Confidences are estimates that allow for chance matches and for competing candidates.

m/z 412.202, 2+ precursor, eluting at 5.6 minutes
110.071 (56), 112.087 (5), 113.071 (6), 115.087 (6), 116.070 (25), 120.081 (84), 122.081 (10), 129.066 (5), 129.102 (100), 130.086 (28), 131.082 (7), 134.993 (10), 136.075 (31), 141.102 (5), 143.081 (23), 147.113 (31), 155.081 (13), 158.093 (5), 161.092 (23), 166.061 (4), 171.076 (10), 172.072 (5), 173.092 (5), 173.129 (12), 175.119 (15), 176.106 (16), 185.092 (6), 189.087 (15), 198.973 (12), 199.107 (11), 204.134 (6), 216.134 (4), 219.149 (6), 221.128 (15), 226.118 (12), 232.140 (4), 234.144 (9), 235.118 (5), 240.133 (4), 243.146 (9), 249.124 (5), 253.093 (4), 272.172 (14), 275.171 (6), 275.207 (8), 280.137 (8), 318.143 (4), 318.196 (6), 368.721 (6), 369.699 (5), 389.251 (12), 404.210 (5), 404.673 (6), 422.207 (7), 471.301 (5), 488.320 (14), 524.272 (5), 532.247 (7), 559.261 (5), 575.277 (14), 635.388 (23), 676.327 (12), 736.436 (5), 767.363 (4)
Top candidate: FTGNEAGK
Match confidence: high
Lower-ranked matches: none
PTMs: none; Share of listed intensity explained: 36%; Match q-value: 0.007; Neutral mass: 822.389 Da
Annotated peaks: y1-H2O at 129.10; F immonium at 120.08; y1 at 147.11; y1-NH3 at 130.09; a2 at 221.13; y6 at 575.28; y7 at 676.33; y3 at 275.17; y2 at 204.13; b2 at 249.12; y4 at 404.21

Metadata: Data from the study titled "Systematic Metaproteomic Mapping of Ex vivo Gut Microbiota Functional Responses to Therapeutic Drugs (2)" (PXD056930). enzyme=trypsin. Instrument: Orbitrap Exploris 480, HCD.